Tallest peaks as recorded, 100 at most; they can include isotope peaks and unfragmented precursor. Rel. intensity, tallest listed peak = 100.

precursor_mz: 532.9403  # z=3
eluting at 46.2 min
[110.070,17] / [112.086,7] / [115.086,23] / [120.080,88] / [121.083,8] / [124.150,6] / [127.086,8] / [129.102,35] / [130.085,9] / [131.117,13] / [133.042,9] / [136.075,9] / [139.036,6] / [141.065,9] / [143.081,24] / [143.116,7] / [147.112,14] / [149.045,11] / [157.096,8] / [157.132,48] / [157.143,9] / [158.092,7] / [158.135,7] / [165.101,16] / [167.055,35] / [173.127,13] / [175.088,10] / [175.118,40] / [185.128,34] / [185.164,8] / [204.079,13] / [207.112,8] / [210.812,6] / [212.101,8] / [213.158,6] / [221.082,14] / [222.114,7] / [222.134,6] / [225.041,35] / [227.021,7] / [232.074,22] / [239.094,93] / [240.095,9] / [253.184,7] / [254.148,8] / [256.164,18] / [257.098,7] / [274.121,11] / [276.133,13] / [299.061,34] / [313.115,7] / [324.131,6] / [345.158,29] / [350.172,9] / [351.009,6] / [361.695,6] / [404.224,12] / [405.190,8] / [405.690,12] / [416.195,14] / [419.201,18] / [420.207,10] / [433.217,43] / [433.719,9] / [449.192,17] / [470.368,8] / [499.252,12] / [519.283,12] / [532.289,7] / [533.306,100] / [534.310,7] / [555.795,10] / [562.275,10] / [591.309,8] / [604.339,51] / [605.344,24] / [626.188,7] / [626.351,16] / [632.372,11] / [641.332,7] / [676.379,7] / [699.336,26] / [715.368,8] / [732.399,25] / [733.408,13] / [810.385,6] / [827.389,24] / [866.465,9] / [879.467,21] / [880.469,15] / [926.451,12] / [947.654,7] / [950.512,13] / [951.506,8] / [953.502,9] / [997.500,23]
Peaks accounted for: 175.118 -> y1 +R | 449.192 -> y3 +C(cam)N | 562.275 -> y4 +I | 699.336 -> y5 +H | 350.172 -> y5²⁺ | 827.389 -> y6 +Q | 926.451 -> y7 +V | 997.500 -> y8 +A | 499.252 -> y8²⁺ | 555.795 -> y9²⁺ +I | 591.309 -> y10²⁺ +A | 143.081 -> b2 +AA | 256.164 -> b3 +L | 416.195 -> b4 +C(cam) | 158.092 -> y1-NH3 | 405.690 -> y6-NH3²⁺ | 115.086 -> a2 | 345.158 -> int ALC(cam) | 110.070 -> immonium H | 112.086 -> immonium R-NH3 | 133.042 -> immonium C(cam)
Leading candidate: AALC(cam)AIAVQHIC(cam)NR (high)
Formula: C66H113N23O19S2
Calculated monoisotopic mass: 1595.8025 Da
Explained intensity: 22%
Source protein: aldehyde dehydrogenase (NAD(+)) (NITMOv2_4411, A0A0K2GIL8)
Protein positions: 192-205
Neutral mass: 1595.799 Da
Stretches of unproven order: C12-N13
Probable co-eluting peptide: LAFQSLTQR, charge 2, m/z 532.30; its peaks: 185.128 -> b2 | 404.224 -> y3 | 604.339 -> y5 | 732.399 -> y6 | 879.467 -> y7

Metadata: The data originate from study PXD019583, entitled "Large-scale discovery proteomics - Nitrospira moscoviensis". The sample was obtained from Nitrospira moscoviensis. The sample: run type: fraction series; strain: M-1; genome: NZ_CP011801.1; material: cells; medium: NOB mineral salts medium with nitrite; setting: membrane bioreactor, steady state; extract: soluble protein fraction, high pH reversed-phase fractionated; fraction: high pH fraction 8. Cleavage enzyme: trypsin. Run on Q Exactive.